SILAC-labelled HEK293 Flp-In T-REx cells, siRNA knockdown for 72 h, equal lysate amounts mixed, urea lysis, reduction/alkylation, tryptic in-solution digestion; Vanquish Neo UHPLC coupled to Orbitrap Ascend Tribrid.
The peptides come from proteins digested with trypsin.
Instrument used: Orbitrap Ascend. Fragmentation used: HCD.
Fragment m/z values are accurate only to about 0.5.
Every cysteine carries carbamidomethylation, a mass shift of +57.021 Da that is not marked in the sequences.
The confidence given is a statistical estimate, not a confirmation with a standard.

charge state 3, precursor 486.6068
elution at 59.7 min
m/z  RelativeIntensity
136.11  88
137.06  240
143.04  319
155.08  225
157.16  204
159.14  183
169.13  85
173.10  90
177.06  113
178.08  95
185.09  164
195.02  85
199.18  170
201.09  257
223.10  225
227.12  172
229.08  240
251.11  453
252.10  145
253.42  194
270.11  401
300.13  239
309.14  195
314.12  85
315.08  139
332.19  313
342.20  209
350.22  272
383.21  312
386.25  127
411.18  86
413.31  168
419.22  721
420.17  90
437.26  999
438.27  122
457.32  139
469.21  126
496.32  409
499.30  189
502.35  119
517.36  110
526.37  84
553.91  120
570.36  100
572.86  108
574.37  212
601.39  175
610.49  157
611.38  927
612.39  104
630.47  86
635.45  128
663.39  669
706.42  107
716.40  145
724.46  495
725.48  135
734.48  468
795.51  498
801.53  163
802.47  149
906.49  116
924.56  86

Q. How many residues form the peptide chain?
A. Number of residues: 13.

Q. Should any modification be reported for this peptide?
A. Yes. Mods: a heavy SILAC label on K13.

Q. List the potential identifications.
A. HLVSPEALDLLDK(+8)
Confidence in the match: almost certain, 99%
Close rivals: none

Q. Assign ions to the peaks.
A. b4 = 437.26; y5 = 611.38; b4-H2O = 419.22; b6 = 663.39; y7 = 795.51; y6 = 724.46; b7 = 734.48; b2 = 251.11; y4 = 496.32; y2 = 270.11; b6 2+ or b3-H2O = 332.19; y3 = 383.21; b3 = 350.22; y1 = 155.08; a2 = 223.10; b7-H2O = 716.40; y6 isotope = 725.48; b4 isotope = 438.27; y5 isotope = 612.39; b4-H2O isotope = 420.17; y8 = 924.56

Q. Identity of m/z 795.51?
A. mz=795.51; ion=y7; description=the last 7 residues (ALDLLDK), charge 1+

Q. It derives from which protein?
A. Casein kinase II subunit alpha' (CSNK2A2, P19784), residues 292 to 304.